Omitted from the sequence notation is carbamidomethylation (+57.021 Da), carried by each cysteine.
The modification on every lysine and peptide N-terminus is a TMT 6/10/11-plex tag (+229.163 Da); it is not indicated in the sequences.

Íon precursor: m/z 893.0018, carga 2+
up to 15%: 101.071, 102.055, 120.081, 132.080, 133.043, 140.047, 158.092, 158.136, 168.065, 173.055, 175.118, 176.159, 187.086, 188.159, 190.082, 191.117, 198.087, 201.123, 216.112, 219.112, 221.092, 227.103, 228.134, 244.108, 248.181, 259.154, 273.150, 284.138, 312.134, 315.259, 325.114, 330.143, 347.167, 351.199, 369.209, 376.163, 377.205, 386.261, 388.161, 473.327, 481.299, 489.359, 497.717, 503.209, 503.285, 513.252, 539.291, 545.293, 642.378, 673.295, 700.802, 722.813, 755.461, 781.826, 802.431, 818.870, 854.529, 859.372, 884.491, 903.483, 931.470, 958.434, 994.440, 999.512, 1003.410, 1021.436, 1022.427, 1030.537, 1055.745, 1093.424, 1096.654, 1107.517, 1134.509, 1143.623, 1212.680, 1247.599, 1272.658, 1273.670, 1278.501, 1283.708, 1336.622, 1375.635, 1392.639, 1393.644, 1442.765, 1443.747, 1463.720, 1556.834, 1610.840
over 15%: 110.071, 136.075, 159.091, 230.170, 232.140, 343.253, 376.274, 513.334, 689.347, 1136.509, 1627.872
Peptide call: ICADLEVLEHK
Chance of being right: 0.99
Error: -1.0 ppm
Intensity explained: 37%
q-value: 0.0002
From protein: Propionyl-CoA carboxylase beta chain, mitochondrial (NEMVEDRAFT_v1g188859, A7SED5)
Position in protein: 523-533
Precursor neutral mass: 1783.989 Da
Order not shown by the fragments: A3-D4
Explained peaks: 376.274: y1; 513.334: y2; 642.378: y3; 755.461: y4; 854.529: y5; 1096.654: y7; 1442.765: y10; 343.253: b1; 503.285: b2; 689.347: b4; 802.431: b5; 931.470: b6; 1030.537: b7; 1143.623: b8; 1272.658: b9; 315.259: a1; 903.483: a6; 884.491: parent-NH3++; 102.055: imm(E); 110.071: imm(H); 133.043: imm(C(cam)); 230.170: tag ion

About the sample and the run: The biological source of the sample is Nematostella vectensis. The sample was digested using trypsin. The instrument was Q Exactive.